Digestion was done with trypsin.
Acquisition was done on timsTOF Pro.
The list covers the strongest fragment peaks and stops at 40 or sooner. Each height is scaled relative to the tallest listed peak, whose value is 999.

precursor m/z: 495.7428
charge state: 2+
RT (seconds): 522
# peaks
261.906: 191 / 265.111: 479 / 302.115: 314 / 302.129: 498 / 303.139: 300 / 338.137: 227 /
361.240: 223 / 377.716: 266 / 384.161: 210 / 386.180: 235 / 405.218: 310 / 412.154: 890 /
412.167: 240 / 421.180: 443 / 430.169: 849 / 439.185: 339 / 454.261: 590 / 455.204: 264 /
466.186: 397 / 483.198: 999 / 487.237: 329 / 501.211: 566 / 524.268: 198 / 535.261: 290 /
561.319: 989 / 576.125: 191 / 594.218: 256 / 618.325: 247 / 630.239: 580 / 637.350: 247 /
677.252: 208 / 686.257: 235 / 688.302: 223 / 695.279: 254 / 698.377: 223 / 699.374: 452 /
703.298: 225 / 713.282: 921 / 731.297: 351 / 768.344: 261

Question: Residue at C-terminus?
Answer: Lysine, i.e. K.

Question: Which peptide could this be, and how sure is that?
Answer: EYHAETIK (0.98)

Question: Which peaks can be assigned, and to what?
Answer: 265.111: a2, 361.240: y3, 412.167: b3-18, 430.169: b3, 483.198: b4-18, 487.237: prec-17(2+), 501.211: b4, 561.319: y5, 630.239: b5, 698.377: y6, 703.298: a6, 713.282: b6-18, 731.297: b6

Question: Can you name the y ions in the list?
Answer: y3, y5 and y6.

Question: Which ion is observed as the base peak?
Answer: The peak at m/z 483.198 is assigned to b4-18, which represents the first 4 residues (EYHA), charge 1+ after loss of water.

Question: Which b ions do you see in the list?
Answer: b3, b4, b5 and b6.